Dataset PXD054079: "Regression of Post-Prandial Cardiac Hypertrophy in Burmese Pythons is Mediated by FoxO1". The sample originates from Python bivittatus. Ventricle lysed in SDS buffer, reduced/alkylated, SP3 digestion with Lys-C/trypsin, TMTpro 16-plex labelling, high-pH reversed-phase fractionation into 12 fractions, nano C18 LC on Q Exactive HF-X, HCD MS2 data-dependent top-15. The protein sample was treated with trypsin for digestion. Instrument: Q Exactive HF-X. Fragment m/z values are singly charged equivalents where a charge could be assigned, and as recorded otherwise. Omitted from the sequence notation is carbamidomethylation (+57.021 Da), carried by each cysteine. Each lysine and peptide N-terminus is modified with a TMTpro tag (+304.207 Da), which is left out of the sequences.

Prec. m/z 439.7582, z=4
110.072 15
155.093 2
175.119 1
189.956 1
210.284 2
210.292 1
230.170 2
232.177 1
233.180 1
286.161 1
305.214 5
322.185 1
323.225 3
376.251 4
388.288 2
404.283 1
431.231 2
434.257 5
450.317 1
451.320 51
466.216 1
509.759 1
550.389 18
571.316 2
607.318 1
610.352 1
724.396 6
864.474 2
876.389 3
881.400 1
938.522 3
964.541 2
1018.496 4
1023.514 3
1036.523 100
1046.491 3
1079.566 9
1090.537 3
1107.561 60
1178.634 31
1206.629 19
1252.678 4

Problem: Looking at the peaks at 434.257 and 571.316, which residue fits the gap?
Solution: They sit 137.059 apart, and that matches histidine (H) (residue mass 137.059).

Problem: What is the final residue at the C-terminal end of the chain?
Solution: K, that is, lysine.

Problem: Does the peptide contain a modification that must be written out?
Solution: No reportable modification.

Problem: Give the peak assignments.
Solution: 451.320 y1 +K, 550.389 y2 +V, 434.257 b1 +E, 571.316 b2 +H, 286.161 b2 2+, 864.474 b4 +HR, 1036.523 b6 +GD, 1107.561 b7 +A, 1206.629 b8 +V, 509.759 b6-H2O 2+, 1090.537 b7-NH3, 1079.566 a7, 1178.634 a8, 466.216 int(HRGD), 110.072 imm(H), 305.214 tag ion

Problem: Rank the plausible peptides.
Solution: EHHRGDAVVK
How sure: confident

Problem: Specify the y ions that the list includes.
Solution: y1 and y2.